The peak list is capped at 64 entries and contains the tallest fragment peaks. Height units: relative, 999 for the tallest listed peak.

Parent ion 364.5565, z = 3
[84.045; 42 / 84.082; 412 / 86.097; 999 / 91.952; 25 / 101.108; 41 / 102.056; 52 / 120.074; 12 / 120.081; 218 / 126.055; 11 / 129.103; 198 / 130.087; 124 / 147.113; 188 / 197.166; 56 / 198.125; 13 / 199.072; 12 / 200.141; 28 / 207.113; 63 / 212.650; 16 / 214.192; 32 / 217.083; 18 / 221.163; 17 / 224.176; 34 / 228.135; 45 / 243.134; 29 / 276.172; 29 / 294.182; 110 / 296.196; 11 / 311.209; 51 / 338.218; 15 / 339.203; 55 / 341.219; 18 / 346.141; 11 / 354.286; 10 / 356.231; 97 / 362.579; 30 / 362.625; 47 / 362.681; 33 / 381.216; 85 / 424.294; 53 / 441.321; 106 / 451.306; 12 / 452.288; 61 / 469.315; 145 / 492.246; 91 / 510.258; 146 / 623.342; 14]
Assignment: KLNILESFK [0.99]
Modifications: none; Calculated mass: 1090.6386 Da; Precursor mass error: +8.3 ppm; Matched intensity: 88%; Cleavages seen: 6 of 8; Source protein: Protein disulfide-isomerase 1 (pdi1, Q86IA3)
Peak annotations:
E-H2O immonium	84.045
K-NH3 immonium	84.082
L/I immonium	86.097
a1	101.108
E immonium	102.056
F immonium	120.081
y1-H2O	129.103
y1-NH3	130.087
y1	147.113
int ES-H2O	199.072
int LN-CO	200.141
a2	214.192
int ES	217.083
b2-H2O	224.176
int LN	228.135
int LE	243.134
y2-H2O	276.172
y2	294.182
b3-H2O	338.218
b3-NH3	339.203
int LNI	341.219
b3	356.231
y3	381.216
a4	441.321
b4-H2O	451.306
b4-NH3	452.288
b4	469.315
y4-H2O	492.246
y4	510.258
y5	623.342

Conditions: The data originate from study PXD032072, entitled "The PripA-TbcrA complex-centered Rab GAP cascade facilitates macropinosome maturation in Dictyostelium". Source organism: Dictyostelium discoideum. The enzyme used for digestion was trypsin. The instrument in this experiment was Q Exactive; ions were fragmented by HCD.